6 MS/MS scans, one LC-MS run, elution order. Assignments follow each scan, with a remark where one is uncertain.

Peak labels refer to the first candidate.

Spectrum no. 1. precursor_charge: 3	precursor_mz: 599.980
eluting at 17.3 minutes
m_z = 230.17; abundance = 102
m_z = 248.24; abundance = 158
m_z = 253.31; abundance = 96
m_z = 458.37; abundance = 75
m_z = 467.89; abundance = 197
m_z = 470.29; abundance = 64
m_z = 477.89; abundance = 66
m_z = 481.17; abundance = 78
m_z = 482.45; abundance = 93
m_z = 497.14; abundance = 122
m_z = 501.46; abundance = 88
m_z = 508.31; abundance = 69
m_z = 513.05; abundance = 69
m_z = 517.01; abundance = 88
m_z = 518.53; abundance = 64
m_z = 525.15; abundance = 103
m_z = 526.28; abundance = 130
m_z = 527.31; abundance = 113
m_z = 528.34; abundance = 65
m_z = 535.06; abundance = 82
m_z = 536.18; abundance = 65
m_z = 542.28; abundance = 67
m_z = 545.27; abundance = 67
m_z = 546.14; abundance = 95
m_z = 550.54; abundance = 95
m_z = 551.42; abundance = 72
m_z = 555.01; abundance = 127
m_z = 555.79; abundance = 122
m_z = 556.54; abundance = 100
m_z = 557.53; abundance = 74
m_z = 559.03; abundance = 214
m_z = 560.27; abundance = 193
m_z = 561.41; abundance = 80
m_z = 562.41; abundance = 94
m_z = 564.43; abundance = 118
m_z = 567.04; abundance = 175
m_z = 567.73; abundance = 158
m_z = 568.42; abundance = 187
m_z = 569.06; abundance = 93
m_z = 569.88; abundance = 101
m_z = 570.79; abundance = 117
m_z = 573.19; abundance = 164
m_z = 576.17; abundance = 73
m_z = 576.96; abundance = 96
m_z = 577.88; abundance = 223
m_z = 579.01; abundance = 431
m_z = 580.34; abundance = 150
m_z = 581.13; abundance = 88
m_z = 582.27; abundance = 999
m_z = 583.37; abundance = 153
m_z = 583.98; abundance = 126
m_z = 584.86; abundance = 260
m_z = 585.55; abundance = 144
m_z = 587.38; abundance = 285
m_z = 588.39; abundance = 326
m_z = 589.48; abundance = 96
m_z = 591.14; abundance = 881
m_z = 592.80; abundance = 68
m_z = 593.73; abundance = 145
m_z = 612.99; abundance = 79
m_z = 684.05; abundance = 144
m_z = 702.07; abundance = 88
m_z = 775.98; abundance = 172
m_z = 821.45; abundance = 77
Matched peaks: nothing assigned
Best candidate: not identified

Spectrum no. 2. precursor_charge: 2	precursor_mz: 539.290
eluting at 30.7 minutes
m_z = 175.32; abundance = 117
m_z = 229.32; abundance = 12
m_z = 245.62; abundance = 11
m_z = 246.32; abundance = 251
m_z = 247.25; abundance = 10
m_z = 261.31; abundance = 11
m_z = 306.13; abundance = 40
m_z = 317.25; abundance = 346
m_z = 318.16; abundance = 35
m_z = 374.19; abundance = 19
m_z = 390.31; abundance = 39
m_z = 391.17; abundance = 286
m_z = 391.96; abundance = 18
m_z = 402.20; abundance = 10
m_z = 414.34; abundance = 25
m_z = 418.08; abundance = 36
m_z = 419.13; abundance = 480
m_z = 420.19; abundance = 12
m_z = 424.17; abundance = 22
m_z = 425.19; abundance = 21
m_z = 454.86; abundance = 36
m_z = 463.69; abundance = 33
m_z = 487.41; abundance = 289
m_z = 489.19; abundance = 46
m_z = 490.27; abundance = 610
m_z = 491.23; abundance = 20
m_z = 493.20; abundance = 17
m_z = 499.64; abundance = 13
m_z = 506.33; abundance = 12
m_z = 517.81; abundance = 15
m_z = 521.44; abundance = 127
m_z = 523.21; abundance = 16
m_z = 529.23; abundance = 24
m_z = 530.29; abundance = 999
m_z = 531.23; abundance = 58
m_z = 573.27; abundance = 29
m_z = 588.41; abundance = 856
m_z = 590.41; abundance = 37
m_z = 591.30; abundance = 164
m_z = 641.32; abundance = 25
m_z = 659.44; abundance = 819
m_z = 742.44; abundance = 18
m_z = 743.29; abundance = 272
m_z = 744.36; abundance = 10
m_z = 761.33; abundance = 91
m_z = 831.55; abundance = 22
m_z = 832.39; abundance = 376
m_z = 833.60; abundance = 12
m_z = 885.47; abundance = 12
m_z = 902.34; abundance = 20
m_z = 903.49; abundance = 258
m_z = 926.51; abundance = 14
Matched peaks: 175.32 y1 +R; 246.32 y2 +A; 490.27 y4 +ED; 591.30 y5 +T; 761.33 y7 +GI; 317.25 b1 +[TMT6plex]-S; 487.41 b3 +GI; 588.41 b4 +T; 832.39 b6 +ED; 903.49 b7 +A; 573.27 y5-H2O; 530.29 prec-H2O²⁺; 491.23 y4 M+1
Best candidate: [TMT6plex]-SGITEDAR (0.75)

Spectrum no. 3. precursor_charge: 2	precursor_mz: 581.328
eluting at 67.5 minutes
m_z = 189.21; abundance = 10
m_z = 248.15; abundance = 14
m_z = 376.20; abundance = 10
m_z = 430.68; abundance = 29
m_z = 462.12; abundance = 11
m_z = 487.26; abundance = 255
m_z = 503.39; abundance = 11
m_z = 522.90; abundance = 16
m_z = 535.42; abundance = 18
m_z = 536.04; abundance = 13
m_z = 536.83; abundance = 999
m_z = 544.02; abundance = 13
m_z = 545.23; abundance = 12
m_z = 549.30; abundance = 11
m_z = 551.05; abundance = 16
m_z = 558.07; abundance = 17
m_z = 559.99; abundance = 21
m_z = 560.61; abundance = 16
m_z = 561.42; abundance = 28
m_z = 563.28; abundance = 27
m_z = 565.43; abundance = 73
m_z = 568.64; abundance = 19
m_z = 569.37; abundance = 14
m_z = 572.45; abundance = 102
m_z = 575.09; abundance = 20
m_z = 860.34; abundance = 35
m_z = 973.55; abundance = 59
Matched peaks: nothing assigned
Best candidate: no peptide assigned

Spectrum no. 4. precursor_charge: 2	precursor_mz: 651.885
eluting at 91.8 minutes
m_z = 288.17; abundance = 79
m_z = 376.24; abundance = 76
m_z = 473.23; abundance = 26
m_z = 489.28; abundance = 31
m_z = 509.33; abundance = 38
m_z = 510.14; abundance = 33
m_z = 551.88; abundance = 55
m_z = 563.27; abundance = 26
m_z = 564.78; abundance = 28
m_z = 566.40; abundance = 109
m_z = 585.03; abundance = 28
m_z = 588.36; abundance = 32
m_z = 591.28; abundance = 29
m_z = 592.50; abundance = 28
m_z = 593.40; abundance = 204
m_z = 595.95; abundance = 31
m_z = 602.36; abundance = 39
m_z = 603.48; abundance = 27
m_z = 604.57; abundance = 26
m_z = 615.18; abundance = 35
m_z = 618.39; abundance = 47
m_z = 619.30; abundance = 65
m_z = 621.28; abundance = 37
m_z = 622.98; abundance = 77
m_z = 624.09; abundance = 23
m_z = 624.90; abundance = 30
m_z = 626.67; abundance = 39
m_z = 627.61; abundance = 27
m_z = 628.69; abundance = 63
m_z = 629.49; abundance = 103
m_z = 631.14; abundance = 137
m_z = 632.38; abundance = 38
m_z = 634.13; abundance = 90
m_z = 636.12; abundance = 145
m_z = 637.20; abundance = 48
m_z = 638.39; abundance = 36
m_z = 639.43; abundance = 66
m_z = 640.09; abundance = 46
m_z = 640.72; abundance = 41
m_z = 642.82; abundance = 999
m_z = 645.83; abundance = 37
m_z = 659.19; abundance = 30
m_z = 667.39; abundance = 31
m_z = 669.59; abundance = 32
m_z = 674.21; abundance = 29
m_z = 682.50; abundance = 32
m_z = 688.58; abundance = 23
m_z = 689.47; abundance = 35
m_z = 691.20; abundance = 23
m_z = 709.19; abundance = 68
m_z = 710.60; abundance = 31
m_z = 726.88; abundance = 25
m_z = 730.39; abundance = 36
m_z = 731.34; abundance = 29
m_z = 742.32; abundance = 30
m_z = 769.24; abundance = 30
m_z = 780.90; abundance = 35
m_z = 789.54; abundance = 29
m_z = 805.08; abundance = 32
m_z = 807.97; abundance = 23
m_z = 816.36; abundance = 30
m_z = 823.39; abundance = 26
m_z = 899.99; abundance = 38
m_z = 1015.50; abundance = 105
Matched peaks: nothing assigned
Best candidate: no reliable match

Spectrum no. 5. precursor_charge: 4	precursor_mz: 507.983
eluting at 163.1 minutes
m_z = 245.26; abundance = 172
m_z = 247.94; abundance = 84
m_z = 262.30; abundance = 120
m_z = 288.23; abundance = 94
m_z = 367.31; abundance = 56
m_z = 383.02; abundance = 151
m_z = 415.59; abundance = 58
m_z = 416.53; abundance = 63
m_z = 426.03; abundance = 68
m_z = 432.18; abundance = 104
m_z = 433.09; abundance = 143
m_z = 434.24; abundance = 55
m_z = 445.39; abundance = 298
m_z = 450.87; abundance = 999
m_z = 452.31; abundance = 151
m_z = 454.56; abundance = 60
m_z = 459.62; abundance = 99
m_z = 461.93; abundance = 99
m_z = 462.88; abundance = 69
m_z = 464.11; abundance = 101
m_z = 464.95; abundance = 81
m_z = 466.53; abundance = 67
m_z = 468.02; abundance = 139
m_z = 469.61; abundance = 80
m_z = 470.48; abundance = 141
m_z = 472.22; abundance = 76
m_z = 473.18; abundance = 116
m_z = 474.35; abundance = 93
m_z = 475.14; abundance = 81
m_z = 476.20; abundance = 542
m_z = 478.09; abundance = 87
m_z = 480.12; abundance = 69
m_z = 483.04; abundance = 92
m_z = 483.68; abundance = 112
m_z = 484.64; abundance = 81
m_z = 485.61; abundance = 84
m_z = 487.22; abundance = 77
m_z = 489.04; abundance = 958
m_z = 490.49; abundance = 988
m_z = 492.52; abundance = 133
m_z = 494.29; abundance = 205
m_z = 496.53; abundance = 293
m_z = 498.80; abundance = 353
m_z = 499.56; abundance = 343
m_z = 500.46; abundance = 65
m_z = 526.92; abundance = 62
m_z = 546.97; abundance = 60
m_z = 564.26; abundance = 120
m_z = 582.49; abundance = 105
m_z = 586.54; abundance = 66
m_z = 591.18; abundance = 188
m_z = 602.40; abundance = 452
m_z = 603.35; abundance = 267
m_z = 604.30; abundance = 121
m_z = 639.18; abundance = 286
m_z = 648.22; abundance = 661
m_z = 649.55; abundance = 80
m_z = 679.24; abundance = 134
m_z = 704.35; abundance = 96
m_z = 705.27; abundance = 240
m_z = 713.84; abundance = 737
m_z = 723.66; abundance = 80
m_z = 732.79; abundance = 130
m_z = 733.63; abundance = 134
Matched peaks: nothing assigned
Best candidate: no peptide assigned

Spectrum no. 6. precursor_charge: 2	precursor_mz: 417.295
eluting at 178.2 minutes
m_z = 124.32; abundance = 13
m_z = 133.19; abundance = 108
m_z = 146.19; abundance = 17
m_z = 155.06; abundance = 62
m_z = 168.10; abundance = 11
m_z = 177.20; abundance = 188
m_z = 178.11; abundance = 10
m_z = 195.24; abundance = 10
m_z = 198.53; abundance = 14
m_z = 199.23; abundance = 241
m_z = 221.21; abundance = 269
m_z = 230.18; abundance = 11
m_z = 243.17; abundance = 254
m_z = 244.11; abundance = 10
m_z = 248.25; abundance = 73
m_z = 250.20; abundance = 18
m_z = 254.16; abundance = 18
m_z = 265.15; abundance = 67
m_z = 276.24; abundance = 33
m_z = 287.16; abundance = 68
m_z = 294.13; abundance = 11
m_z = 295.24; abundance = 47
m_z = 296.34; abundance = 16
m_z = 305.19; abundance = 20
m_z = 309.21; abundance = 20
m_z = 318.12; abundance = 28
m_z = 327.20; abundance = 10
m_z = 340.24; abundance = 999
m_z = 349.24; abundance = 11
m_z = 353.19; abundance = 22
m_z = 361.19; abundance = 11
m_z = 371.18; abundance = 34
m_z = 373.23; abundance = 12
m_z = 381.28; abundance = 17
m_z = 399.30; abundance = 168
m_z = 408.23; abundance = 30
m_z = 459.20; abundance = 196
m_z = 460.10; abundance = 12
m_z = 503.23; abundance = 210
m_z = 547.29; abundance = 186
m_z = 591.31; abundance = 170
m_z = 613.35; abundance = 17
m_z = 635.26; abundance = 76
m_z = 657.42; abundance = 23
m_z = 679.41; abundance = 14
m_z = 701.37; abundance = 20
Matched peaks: nothing assigned
Best candidate: not identified

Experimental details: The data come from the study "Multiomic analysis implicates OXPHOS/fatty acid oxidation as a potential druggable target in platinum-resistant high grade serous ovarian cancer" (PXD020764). Derived from Homo sapiens. Sample conditions: material: cells; health: high grade serous ovarian cancer; extract: acetyl-lysine peptide enrichment (acetylome); multiplexed conditions: cell line pairs (platinum-sensitive and resistant), carboplatin 8 h, 24 h or vehicle, plus bridge channel. Digest: trypsin. Tandem mass spectra were obtained on Orbitrap Fusion by means of CID fragmentation. Fragment masses are of low resolution, good to about 0.5 m/z.